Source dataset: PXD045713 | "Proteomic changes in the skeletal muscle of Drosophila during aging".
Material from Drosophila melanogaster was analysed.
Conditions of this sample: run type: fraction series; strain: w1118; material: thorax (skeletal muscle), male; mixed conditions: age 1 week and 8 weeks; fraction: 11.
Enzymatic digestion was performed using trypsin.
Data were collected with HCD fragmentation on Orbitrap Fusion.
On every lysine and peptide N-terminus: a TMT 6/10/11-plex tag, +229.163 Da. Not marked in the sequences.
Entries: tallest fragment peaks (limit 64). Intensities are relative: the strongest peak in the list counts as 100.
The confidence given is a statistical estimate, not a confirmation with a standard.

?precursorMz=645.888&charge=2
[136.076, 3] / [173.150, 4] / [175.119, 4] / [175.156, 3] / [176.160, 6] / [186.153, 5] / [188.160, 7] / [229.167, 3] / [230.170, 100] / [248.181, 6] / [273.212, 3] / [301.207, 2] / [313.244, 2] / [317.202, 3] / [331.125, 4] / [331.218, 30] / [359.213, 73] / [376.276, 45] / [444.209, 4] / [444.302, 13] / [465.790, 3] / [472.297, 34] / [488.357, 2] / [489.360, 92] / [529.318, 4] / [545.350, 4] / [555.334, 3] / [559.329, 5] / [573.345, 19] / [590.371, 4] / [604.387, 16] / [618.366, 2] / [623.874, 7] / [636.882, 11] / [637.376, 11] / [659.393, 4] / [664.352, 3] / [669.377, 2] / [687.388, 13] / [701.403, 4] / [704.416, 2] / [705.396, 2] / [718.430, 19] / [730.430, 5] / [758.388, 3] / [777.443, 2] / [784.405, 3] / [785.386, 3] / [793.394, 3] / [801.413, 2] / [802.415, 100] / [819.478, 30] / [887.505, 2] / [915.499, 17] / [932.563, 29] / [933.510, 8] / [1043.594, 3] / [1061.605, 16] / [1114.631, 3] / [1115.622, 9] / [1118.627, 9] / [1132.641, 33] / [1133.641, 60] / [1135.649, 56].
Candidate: ELTNDLK
Match confidence: 99%
Modifications: only the fixed ones
Explained intensity: 70%
Backbone bonds with an ion: 6 of 6
Explained peaks:
802.42 → b5
230.17 → cleaved tag
489.36 → y2
359.21 → b1
376.28 → y1
472.30 → b2
331.22 → a1
819.48 → y5
932.56 → y6
573.35 → b3
718.43 → y4
915.50 → b6
604.39 → y3
687.39 → b4
444.30 → a2
637.38 → prec-17^2+
636.88 → prec-18^2+
545.35 → a3
701.40 → y4-17
444.21 → LTND internal
331.13 → TND internal
659.39 → a4
784.41 → b5-18
555.33 → b3-18
785.39 → b5-17
887.51 → a6
669.38 → b4-18